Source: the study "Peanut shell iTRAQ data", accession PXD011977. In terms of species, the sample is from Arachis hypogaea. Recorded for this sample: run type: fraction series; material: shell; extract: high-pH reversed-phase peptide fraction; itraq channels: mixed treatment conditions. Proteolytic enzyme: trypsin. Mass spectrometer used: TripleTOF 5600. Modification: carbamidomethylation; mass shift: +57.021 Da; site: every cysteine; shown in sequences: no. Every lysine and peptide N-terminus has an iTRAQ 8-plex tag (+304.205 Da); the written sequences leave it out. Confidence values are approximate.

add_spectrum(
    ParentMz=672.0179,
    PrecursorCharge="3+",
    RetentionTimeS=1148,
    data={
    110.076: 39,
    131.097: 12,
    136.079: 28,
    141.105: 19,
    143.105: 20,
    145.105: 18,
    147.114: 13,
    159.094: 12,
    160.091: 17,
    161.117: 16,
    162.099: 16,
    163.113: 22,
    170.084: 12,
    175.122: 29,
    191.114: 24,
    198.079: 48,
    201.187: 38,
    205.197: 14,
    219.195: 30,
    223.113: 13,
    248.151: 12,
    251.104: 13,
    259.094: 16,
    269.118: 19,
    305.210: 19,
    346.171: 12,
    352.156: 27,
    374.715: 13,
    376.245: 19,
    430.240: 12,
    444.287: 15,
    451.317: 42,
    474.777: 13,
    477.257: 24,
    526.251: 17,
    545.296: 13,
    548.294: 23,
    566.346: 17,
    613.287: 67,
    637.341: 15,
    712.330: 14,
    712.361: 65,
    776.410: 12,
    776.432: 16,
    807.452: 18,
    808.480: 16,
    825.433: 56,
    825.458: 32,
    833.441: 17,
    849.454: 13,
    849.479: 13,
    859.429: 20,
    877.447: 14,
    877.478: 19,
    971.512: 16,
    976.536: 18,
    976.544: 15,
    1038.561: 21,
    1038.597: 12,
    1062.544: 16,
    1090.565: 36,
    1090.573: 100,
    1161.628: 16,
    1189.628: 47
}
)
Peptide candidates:
#1 REGETVNVLVSYTSR (99%)
Modifications: only the fixed ones
Chemical formula: C79[13C]7H144N25[15N]O29
Monoisotopic mass: 2013.0798 Da
Mass error: -23.8 ppm
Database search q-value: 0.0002
Precursor neutral mass: 2013.032 Da
Order not shown by the fragments: R1-E4, S11-S14
Peak annotations: 175.122: y1, 613.287: y5, 712.361: y6, 825.458: y7, 1038.561: y9, 776.410: b4, 877.478: b5, 976.536: b6, 1090.573: b7, 1189.628: b8, 346.171: y3-NH3, 807.452: y7-H2O, 430.240: b5-H2O++, 136.079: Imm-Y, 305.210: cleaved tag